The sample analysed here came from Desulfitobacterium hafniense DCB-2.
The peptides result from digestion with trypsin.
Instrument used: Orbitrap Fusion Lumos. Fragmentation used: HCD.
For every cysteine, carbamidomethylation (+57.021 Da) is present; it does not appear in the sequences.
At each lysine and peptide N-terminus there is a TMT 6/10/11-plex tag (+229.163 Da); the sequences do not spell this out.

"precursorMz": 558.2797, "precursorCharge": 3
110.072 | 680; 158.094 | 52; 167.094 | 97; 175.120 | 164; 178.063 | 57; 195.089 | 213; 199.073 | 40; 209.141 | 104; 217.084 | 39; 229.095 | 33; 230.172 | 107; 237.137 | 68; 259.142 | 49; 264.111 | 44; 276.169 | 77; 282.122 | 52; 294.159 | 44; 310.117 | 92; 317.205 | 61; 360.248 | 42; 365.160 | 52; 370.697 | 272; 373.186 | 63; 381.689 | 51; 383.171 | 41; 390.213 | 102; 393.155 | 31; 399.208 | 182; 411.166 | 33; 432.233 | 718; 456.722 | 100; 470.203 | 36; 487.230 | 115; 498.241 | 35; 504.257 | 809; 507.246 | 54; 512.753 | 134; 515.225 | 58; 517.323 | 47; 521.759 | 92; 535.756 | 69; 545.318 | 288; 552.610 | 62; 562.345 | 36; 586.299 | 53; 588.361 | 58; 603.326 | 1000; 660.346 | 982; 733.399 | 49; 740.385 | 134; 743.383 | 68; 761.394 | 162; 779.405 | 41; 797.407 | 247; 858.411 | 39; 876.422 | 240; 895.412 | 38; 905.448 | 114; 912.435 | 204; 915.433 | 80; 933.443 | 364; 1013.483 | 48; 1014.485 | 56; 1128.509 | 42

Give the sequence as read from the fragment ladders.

From precursor m/z 558.2797 and charge 3+, the neutral mass comes to 1671.817 Da.

y ladder as read from the C-terminus, with water plus a proton (19.018) as the base:
y1 175.120: +156.102 = R
y2 276.169: +101.049 = T
y3 390.213: +114.044 = N
y4 504.257: +114.044 = N
y5 603.326: +99.069 = V
y6 740.385: +137.059 = H
y7 797.407: +57.022 = G
y8 912.435: +115.028 = perhaps D
y9 1013.483: +101.048 = T
y10 1128.509: +115.026 = D
Between the last y ion and the whole peptide (MH+): 544.32 = a gap, left open

Starting from a proton (1.007), the b series reads from the N-terminus:
b1 317.205: +316.198 = S with the terminal +229.16
b2 432.233: +115.028 = D
b3 545.318: +113.085 = L/I
b4 660.346: +115.028 = D
b5 761.394: +101.048 = T
b6 876.422: +115.028 = perhaps D
b7 933.443: +57.021 = G

These singly charged ions give only part of the sequence: SDLDT[115.028 Da]GHVNNTR. L = Leu or Ile.

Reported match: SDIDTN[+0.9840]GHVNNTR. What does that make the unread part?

N[+0.9840] weighs 115.027, for the gap of 115.028.
Calculated mass 1671.802 Da; observed 1671.817 Da.

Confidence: 0.99
Fragment matches: 110.072 -> imm. H, 158.094 -> y1-17, 167.094 -> internal-GH-28, 175.120 -> y1, 195.089 -> internal-GH, 199.073 -> internal-DT-18, 209.141 -> internal-HV-28, 217.084 -> internal-DT, 229.095 -> internal-NN, 230.172 -> cleaved tag, 237.137 -> internal-HV, 259.142 -> y2-17, 276.169 -> y2, 294.159 -> internal-GHV, 310.117 -> internal-N[+0.9840]GH, 317.205 -> b1, 370.697 -> y6^2, 373.186 -> y3-17, 390.213 -> y3, 399.208 -> y7^2, 411.166 -> internal-TN[+0.9840]GH, 432.233 -> b2, 456.722 -> y8^2, 487.230 -> y4-17, 498.241 -> y9-18^2, 504.257 -> y4, 507.246 -> y9^2, 517.323 -> a3, 535.756 -> b8^2, 545.318 -> b3, 586.299 -> y5-17, 603.326 -> y5, 660.346 -> b4, 733.399 -> a5, 740.385 -> y6, 743.383 -> b5-18, 761.394 -> b5, 797.407 -> y7, 858.411 -> b6-18, 876.422 -> b6, 895.412 -> y8-17, 905.448 -> a7, 912.435 -> y8, 915.433 -> b7-18, 933.443 -> b7, 1013.483 -> y9, 1014.485 -> y9 isotope, 1128.509 -> y10